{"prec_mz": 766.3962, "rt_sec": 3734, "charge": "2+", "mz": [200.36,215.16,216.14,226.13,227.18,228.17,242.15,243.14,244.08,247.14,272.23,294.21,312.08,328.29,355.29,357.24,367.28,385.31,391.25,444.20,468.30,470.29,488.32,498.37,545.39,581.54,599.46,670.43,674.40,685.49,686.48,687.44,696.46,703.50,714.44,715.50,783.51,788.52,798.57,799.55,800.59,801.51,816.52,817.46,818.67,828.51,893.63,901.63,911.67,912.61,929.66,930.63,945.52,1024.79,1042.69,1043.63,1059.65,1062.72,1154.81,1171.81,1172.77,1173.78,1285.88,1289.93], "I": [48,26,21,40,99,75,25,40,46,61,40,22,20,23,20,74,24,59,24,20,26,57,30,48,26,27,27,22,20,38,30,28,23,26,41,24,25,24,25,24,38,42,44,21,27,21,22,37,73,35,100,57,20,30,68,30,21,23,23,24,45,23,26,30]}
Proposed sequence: ILTGLTDSQLENLD (very strong, 99%)
Formula: C65H110N16O26; Calculated mass: 1530.7777 Da; Intensity explained: 35%; Bonds covered: 11 of 13
Matched peaks:
227.18	b2
247.14	y2
328.29	b3
367.28	b4-H2O
385.31	b4
498.37	b5
581.54	b6-H2O
599.46	b6
696.46	b7-H2O
714.44	b7
715.50	b7 isotope
783.51	b8-H2O
801.51	b8
929.66	b9
930.63	b9 isotope
1042.69	b10
1043.63	b10 isotope
1171.81	b11

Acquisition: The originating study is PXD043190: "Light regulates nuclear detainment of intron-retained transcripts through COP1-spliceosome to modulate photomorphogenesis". Sample origin: Arabidopsis thaliana. The sample: genotype: DCS4 overexpression (Flag tag); treatment: immunoprecipitation bait DCS4 (Flag tag). Peptides were produced with trypsin as the protease. Measured on Orbitrap Fusion (HCD). The fragment scans are low resolution (about ±0.5 m/z).